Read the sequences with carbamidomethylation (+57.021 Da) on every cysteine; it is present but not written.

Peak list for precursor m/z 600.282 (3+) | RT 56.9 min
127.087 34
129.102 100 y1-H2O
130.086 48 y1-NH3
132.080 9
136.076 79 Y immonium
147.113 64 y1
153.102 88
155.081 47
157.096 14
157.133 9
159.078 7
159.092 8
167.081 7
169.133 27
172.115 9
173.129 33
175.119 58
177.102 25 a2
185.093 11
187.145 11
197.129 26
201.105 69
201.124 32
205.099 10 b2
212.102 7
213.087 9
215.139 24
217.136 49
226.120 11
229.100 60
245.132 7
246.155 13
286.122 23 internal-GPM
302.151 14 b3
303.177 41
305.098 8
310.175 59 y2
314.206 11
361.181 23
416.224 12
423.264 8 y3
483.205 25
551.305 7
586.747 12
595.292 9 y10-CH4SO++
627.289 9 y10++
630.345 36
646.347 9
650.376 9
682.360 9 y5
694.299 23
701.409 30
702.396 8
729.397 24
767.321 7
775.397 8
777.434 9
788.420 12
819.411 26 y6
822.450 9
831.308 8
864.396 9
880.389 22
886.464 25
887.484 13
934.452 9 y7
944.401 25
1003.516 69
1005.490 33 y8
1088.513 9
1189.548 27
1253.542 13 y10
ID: FGPMITM(ox)ADHMQIYK
Reliability: 0.95
Modifications: oxidation on M7 | Explained intensity: 31% | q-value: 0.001

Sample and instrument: Sample: Hyphomicrobium sp. MC8b. Sample conditions: strain: MC8b; material: cells; medium: mineral minimal medium; time: exponential phase; genome: PRJEB40967. Proteolytic enzyme: trypsin. Spectrometer: Q Exactive HF.